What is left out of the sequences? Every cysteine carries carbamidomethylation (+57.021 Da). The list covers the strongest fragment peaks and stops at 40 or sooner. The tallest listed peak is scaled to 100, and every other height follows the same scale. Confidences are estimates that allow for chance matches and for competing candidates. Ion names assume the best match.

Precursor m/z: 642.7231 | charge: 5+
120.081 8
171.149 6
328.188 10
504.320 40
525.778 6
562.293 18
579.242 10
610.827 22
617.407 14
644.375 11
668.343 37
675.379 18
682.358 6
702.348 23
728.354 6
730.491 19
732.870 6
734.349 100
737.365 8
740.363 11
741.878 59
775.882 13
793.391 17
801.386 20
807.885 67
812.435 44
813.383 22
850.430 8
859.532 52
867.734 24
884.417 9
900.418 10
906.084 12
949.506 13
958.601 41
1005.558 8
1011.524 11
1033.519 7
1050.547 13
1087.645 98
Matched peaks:
- 562.293: y6
- 675.379: y7
- 812.435: y8
- 949.506: y9
- 1050.547: y10
- 525.778: y10^2
- 610.827: y12^2
- 668.343: y13^2
- 741.878: y14^2
- 734.349: b13^2
- 807.885: b14^2
- 1033.519: y10-17
- 732.870: y14-18^2
- 120.081: immonium F
Sequence: SM[Oxidation]LSGVHRPEELDFIFDGLTHHLASAASR [90%]
Mods: oxidation on M2 | Theoretical neutral mass: 3208.5724 Da | Precursor mass error: +2.1 ppm | Bonds covered: 10 of 28 | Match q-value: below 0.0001 | Neutral mass: 3208.579 Da | Residues the ladder does not order: S1-D13, G18-L19, A24-R29
Further peaks fit a co-eluting peptide: VVEVELLPIFK, charge 2, m/z 643.39; its peaks: b3 328.188, y4 504.320, y5 617.407, y6 730.491, y7 859.532, y8 958.601, y9 1087.645

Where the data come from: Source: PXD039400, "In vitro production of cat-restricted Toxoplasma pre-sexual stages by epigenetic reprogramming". Species in the dataset: Homo sapiens and Toxoplasma gondii RH. Sample details: strain: RH AP2XII-1 mAID / AP2XI-2 mAID; material: infected human foreskin fibroblast cells; genotype: AP2XII-1 and AP2XI-2 conditional double knockdown (auxin-inducible degron); treatment: indole-3-acetic acid (AP2 depletion); time: 48 h; medium: DMEM with 10% fetal bovine serum. Peptides were generated by digestion with trypsin. Acquisition instrument: Q Exactive HF.